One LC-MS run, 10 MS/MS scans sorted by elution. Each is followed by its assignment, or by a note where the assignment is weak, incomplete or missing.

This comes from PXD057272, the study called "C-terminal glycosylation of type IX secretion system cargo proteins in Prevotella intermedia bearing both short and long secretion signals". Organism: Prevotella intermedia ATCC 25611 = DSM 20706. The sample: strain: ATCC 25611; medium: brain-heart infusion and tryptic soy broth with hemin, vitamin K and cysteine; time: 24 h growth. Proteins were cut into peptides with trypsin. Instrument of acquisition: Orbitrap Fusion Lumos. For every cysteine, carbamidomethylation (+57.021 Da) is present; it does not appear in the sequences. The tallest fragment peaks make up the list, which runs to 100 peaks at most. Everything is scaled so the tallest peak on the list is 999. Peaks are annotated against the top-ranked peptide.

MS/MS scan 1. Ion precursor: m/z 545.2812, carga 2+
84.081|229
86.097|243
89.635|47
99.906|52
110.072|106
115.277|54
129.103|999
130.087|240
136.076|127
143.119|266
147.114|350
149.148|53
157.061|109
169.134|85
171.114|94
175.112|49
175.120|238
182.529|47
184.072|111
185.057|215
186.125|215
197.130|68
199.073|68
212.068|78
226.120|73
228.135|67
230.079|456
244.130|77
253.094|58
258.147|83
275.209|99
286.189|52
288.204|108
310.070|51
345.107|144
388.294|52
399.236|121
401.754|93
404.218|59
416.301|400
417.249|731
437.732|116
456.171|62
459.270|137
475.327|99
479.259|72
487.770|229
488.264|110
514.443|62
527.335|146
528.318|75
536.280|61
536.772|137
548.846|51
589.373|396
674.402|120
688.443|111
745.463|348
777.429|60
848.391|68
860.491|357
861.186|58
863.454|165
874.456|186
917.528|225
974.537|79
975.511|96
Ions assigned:
84.081: imm K-NH3
86.097: imm L/I
129.103: y1-H2O
130.087: y1-NH3
147.114: y1
212.068: b2-H2O
230.079: b2
275.209: y2
345.107: b3
388.294: y3
475.327: y4
479.259: y9-NH3^2
487.770: y9^2
536.280: p-H2O^2
536.772: p-NH3^2
589.373: y5
688.443: y6
745.463: y7
860.491: y8
974.537: y9
Peptide candidates: {"N[Deamidated]NDGVNSLKK": "tentative, 60%", "NN[Deamidated]DGVNSLKK": "speculative, 35%"}
The peaks do not settle the modification site.
Measured neutral mass: 1088.548 Da

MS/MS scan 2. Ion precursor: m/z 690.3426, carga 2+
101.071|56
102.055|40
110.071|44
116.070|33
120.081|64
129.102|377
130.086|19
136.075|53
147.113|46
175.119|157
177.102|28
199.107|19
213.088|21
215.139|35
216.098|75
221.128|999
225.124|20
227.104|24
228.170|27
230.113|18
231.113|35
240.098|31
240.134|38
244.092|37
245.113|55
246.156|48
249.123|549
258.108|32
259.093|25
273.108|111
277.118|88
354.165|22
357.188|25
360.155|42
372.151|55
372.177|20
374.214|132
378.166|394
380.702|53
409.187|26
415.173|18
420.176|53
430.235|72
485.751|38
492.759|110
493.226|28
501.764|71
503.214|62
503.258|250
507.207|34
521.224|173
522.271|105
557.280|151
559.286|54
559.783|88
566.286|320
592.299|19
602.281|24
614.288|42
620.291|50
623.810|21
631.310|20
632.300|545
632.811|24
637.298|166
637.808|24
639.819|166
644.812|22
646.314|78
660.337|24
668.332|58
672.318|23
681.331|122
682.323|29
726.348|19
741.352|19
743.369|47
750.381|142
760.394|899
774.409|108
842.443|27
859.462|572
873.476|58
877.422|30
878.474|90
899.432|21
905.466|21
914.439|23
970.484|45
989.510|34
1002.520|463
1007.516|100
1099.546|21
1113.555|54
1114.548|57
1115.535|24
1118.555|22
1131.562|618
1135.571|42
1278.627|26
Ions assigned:
101.071: imm Q
102.055: imm E
120.081: imm F
175.119: y1
221.128: a2
228.170: int(VK)
230.113: int(EQ-CO)
231.113: b2-H2O
240.098: int(EQ-H2O)
245.113: int(EE[Methyl]-CO)
246.156: y2
249.123: b2
258.108: int(EQ)
259.093: int(EE)
273.108: int(EE[Methyl])
277.118: int(FE)
354.165: int(EE[Methyl]V-H2O)
357.188: y3-NH3
360.155: b3-H2O
372.177: int(EE[Methyl]V)
374.214: y3
378.166: b3
380.702: y6^2
420.176: int(FEE[Methyl])
430.235: y7^2
492.759: y8-H2O^2
493.226: a4
501.764: y8^2
503.214: b4-H2O
503.258: y4
521.224: b4
557.280: y9-H2O^2
566.286: y9^2
592.299: a5
602.281: b5-H2O
614.288: y5-H2O
620.291: b5
631.310: y10-NH3^2
632.300: y5
639.819: y10^2
681.331: p-H2O^2
743.369: y6-NH3
760.394: y6
842.443: y7-NH3
859.462: y7
877.422: b7
1002.520: y8
1113.555: y9-H2O
1131.562: y9
1278.627: y10
Peptide candidates: {"TFEE[Methyl]VKEEQAR": "good, 90%"}
Chemical formula: C59H94N16O22 | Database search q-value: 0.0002 | Measured neutral mass: 1378.671 Da | Order not shown by the fragments: none

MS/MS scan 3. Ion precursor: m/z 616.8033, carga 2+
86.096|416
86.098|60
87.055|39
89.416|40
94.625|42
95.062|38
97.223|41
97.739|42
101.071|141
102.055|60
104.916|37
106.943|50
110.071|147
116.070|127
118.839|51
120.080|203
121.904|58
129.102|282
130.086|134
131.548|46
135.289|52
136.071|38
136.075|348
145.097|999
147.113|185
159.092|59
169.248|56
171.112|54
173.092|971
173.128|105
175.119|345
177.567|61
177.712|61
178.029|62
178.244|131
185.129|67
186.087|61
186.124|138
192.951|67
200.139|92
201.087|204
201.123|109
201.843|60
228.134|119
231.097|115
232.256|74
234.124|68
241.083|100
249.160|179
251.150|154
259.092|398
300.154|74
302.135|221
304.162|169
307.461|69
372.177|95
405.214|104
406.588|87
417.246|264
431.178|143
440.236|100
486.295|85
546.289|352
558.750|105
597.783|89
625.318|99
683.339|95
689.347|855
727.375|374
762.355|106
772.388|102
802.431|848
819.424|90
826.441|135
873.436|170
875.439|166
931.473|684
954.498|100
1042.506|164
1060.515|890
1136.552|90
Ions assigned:
86.096: imm L/I
102.055: imm E
145.097: a2
173.092: b2
175.119: y1
201.087: int(AE)
231.097: int(EE-CO)
241.083: int(EE-H2O)
259.092: int(EE)
302.135: b3
304.162: y2
372.177: int(EEI)
417.246: y3
431.178: b4
546.289: y4
689.347: y5
802.431: y6
931.473: y7
1042.506: y8-H2O
1060.515: y8
Peptide candidates: {"TAEEIE[Methyl]ELER": "good, 90%"}
Chemical formula: C51H85N13O22 | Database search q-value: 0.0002 | Measured neutral mass: 1231.592 Da | Order not shown by the fragments: T1-A2

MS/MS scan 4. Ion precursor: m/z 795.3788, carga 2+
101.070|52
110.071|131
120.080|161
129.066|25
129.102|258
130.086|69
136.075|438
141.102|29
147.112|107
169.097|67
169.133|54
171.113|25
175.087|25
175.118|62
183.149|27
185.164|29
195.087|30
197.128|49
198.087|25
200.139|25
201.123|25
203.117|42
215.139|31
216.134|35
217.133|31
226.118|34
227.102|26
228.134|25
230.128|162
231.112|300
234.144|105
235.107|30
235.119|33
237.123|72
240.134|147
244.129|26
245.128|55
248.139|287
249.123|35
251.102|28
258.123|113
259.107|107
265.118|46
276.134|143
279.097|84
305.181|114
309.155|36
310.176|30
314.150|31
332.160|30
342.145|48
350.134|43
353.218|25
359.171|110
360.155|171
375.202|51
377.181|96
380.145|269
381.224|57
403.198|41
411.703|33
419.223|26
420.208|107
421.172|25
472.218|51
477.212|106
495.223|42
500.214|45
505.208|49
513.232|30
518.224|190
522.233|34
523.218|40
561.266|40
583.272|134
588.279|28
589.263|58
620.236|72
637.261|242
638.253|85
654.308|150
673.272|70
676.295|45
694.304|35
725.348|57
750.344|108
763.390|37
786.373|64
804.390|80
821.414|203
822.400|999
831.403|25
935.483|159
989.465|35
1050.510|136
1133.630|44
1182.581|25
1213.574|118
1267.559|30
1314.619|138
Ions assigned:
101.070: a1
120.080: imm F
129.102: y1-H2O
130.086: y1-NH3
136.075: imm Y
141.102: int(PA-CO)
147.112: y1
169.097: int(PA)
216.134: y2-H2O
231.112: int(FT-H2O)
234.144: y2
235.107: int(AY)
237.123: int(TY-CO)
240.134: int(PAA)
248.139: a2
249.123: int(FT)
251.102: int(YD-CO)
258.123: b2-H2O
259.107: b2-NH3
265.118: int(TY)
276.134: b2
279.097: int(YD)
305.181: y3
350.134: int(AYN[Deamidated])
353.218: int(IPAA)
359.171: b3-H2O
360.155: b3-NH3
377.181: b3
380.145: int(TYD)
403.198: int(PAAY)
411.703: y8^2
420.208: y4
421.172: int(AAYN[Deamidated])
518.224: int(PAAYN[Deamidated])
522.233: b4-H2O
523.218: b4-NH3
583.272: y5
589.263: int(PAAYN[Deamidated]A)
637.261: b5-H2O
654.308: y6
725.348: y7
750.344: b6-H2O
786.373: p-H2O^2
804.390: y8-H2O
822.400: y8
935.483: y9
989.465: b9-H2O
1050.510: y10
1213.574: y11
1267.559: b11-H2O
1314.619: y12
Peptide candidates: {"QFTYDIPAAYN[Deamidated]ASK": "firm, 98%"}
Chemical formula: C73H104N16O24 | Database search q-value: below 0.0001 | Measured neutral mass: 1588.743 Da | Order not shown by the fragments: Q1-F2

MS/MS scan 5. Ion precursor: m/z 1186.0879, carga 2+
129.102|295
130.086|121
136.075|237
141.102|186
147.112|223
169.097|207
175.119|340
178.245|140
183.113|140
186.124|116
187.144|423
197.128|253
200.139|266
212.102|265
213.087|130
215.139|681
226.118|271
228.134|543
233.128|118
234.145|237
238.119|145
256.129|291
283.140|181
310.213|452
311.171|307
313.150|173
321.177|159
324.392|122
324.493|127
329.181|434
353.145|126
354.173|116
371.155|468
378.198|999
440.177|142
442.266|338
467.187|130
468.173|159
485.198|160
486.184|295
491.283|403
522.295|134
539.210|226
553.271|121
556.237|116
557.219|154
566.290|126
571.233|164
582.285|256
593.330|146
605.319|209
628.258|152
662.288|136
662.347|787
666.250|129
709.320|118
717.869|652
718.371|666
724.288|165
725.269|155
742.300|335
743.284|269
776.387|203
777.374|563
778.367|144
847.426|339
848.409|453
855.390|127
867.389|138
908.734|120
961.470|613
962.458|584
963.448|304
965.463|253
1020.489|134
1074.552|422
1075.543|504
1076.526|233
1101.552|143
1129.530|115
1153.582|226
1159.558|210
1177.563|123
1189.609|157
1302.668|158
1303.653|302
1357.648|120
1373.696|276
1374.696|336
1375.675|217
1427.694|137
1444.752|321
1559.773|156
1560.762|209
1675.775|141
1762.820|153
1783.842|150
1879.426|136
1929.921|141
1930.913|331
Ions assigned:
129.102: y1-H2O
130.086: y1-NH3
147.112: y1
187.144: a2
197.128: b2-H2O
215.139: b2
234.145: y2
238.119: int(PAS-H2O)
256.129: int(PAS)
283.140: int(NPA)
310.213: b3-H2O
311.171: int(TIN-H2O)
321.177: y3
329.181: int(TIN)
371.155: int(PASD)
378.198: y4
442.266: b4
485.198: int(PASDN)
491.283: y5
522.295: b5-NH3
556.237: int(PASDNA)
593.330: b6-NH3
605.319: y6
662.347: y7
777.374: y8
848.409: y9
962.458: y10
965.463: y20^2
1075.543: y11
1129.530: y23^2
1177.563: p-NH3^2
1303.653: y13
1357.648: y14-NH3
1374.696: y14
1427.694: y15-H2O
1559.773: y16
1929.921: y20
Peptide candidates: {"ITINPASDNAADIINAN[Deamidated]GNIGSSK": "tentative, 60%", "ITINPASDN[Deamidated]AADIINANGNIGSSK": "speculative, 35%"}
The peaks do not settle the modification site.
Measured neutral mass: 2370.161 Da

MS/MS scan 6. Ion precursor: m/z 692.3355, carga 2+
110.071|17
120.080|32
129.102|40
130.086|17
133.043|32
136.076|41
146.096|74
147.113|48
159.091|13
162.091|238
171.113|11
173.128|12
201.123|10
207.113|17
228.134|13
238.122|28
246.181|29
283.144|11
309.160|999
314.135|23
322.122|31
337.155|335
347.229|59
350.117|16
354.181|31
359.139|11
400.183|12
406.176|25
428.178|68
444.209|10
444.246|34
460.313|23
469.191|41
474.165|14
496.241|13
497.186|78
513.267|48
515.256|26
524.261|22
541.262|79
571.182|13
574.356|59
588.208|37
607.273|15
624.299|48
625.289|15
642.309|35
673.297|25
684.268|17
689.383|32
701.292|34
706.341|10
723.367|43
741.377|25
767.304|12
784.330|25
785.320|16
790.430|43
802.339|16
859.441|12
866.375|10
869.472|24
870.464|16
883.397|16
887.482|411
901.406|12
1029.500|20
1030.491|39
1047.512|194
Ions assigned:
120.080: imm F
129.102: y1-H2O
130.086: y1-NH3
133.043: imm C(cam)
136.076: imm Y
146.096: a1
147.113: y1
173.128: int(TV-CO)
201.123: int(TV)
228.134: int(NI)
246.181: y2
309.160: a2
314.135: int(PTD)
337.155: b2
347.229: y3
359.139: int(CPT)
428.178: int(PTDN)
444.209: int(TDNI)
444.246: y8^2
460.313: y4
469.191: a3
474.165: int(CPTD)
497.186: b3
515.256: y9-H2O^2
524.261: y9^2
541.262: int(PTDNI)
574.356: y5
642.309: int(PTDNIT)
689.383: y6
790.430: y7
869.472: y8-H2O
870.464: y8-NH3
887.482: y8
1029.500: y9-H2O
1030.491: y9-NH3
1047.512: y9
Peptide candidates: {"[Delta:H(2)C(2)]-FYCPTDNITVK": "fair, 75%", "none of these": "speculative, 25%"}
Measured neutral mass: 1382.656 Da

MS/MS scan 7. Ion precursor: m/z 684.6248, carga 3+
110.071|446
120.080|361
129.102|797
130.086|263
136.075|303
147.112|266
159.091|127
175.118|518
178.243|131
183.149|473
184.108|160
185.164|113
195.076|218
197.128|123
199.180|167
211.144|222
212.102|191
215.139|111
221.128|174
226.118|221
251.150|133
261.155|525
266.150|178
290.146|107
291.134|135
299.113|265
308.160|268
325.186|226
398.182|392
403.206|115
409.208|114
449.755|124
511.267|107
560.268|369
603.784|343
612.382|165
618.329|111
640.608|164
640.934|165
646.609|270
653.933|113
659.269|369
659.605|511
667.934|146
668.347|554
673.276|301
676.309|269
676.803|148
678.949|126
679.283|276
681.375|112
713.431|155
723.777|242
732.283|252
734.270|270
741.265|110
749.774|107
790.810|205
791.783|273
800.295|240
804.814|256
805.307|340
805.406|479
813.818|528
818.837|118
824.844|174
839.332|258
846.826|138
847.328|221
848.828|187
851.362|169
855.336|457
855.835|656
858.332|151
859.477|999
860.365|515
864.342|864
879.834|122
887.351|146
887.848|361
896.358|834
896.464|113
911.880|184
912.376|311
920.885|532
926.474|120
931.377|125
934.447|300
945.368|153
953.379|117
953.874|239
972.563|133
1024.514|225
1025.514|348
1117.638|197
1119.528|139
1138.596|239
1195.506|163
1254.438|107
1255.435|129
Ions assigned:
120.080: imm F
129.102: y1-H2O
130.086: y1-NH3
136.075: imm Y
147.112: y1
159.091: imm W
184.108: a2
195.076: b2-NH3
212.102: b2
261.155: y2
308.160: b3-NH3
325.186: b3
409.208: b4-NH3
646.609: y16^3
678.949: p-NH3^3
679.283: p-NH3^3 M+1
723.777: y12-NH3^2
732.283: y12^2
804.814: y13-H2O^2
805.307: y13-NH3^2
813.818: y13^2
855.336: y14-H2O^2
855.835: y14-NH3^2
864.342: y14^2
911.880: y15-H2O^2
912.376: y15-NH3^2
920.885: y15^2
Peptide candidates: {"NPLTYIANWNGSFCDNK and a calcium ion in place of two protons (+37.947 Da), position not fixed by the fragments": "tentative, 40%", "none of these": "tentative, 60%"}
Measured neutral mass: 2050.853 Da

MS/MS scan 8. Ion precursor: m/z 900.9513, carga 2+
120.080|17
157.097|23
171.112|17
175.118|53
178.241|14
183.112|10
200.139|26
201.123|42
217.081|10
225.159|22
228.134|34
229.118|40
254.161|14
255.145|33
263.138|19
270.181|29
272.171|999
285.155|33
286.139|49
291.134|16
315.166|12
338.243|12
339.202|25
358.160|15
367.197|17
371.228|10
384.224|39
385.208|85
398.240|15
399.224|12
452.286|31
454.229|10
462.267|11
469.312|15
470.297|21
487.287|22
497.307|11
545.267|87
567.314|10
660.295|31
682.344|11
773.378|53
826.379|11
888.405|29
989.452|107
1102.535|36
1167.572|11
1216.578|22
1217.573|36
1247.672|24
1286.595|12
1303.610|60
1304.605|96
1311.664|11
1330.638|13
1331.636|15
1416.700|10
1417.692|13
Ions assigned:
157.097: b2
171.112: int(GL)
175.118: y1
183.112: int(IS-H2O)
200.139: int(NI-CO)
201.123: int(IS)
217.081: int(TD)
228.134: int(NI)
229.118: int(LN[Deamidated])
254.161: y2-H2O
255.145: y2-NH3
270.181: b3
272.171: y2
286.139: int(GLN[Deamidated])
315.166: int(ISN)
367.197: b4-H2O
385.208: b4
399.224: int(GLN[Deamidated]I)
545.267: y5
567.314: b6-H2O
660.295: y6
682.344: b7-NH3
773.378: y7
888.405: y8
989.452: y9
1102.535: y10
1216.578: y11
1286.595: y12-NH3
1303.610: y12
1416.700: y13
1417.692: y13 M+1
Peptide candidates: {"VGLN[Deamidated]ISNITDIDGTDPR": "good, 90%"}
Chemical formula: C75H125N21O30 | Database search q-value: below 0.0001 | Measured neutral mass: 1799.888 Da | Order not shown by the fragments: V1-G2, G13-D15

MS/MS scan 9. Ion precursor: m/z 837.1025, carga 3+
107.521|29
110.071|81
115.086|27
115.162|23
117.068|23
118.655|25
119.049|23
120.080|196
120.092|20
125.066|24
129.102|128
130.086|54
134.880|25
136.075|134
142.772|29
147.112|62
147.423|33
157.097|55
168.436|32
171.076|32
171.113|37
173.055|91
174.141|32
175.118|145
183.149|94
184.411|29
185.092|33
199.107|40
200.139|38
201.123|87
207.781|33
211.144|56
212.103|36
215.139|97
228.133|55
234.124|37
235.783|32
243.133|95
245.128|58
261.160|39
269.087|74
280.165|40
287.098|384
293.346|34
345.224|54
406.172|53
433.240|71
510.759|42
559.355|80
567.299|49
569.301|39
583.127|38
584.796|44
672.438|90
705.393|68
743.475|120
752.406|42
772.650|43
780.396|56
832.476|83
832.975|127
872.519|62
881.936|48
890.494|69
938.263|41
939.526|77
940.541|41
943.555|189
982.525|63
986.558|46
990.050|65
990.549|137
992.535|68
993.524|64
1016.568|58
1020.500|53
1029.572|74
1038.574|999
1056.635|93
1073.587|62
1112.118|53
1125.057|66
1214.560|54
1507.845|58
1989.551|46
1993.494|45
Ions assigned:
120.080: imm F
171.113: int(LG)
173.055: b2
175.118: y1
199.107: int(PT)
201.123: int(TV)
212.103: int(PN)
215.139: int(LT)
245.128: int(FP)
269.087: b3-H2O
287.098: b3
345.224: y3
559.355: y5
569.301: int(PTVDR)
672.438: y6
743.475: y7
832.476: y15^2
832.975: y15^2 M+1
872.519: y8
939.526: y17^2
943.555: y9
990.050: y18^2
990.549: y18^2 M+1
1029.572: y19-H2O^2
1038.574: y19^2
1056.635: y10
1112.118: y20^2
1507.845: y14
Peptide candidates: {"DGNFPTVDRPNPE[Methyl]IAEALTLGLR": "good, 85%", "none of these": "speculative, 15%"}
Chemical formula: C110H177N31O36 | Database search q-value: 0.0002 | Measured neutral mass: 2508.286 Da | Order not shown by the fragments: D1-G2, V7-D8, P10-E13, T19-L20, G21-L22

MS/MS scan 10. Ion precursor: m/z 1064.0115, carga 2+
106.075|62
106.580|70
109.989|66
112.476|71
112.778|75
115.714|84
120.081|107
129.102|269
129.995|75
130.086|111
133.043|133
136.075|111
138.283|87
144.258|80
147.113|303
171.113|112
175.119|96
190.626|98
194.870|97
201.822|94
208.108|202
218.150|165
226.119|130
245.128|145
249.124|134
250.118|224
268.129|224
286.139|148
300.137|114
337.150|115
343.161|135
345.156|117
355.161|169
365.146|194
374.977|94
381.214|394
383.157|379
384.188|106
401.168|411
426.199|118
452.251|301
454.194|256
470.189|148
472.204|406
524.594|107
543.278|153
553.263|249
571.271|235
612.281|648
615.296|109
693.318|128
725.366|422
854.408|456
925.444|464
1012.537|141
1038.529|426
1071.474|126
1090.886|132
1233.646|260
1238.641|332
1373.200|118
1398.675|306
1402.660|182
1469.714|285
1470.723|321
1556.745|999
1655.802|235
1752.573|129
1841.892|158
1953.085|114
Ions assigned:
129.102: y1-H2O
130.086: y1-NH3
133.043: imm C(cam)
136.075: imm Y
147.113: y1
171.113: int(AV)
218.150: y2
268.129: b2-H2O
286.139: b2
345.156: int(ICA)
381.214: y3
383.157: b3-H2O
401.168: b3
452.251: y4
454.194: b4-H2O
472.204: b4
543.278: a5
553.263: b5-H2O
571.271: b5
612.281: y5
693.318: b13-NH3^2
725.366: y6
854.408: y7
925.444: y8
1038.529: y9
1071.474: b10-H2O
1238.641: y11
1398.675: y12
1402.660: b13
1469.714: y13
1470.723: y13 M+1
1556.745: y14
1655.802: y15
1841.892: y17
Peptide candidates: {"DK[Acetyl]DAVSACSLLAEICAYAK": "fair, 75%", "[Acetyl]-DKDAVSACSLLAEICAYAK": "speculative, 15%"}
The peaks do not settle the modification site.
Measured neutral mass: 2126.008 Da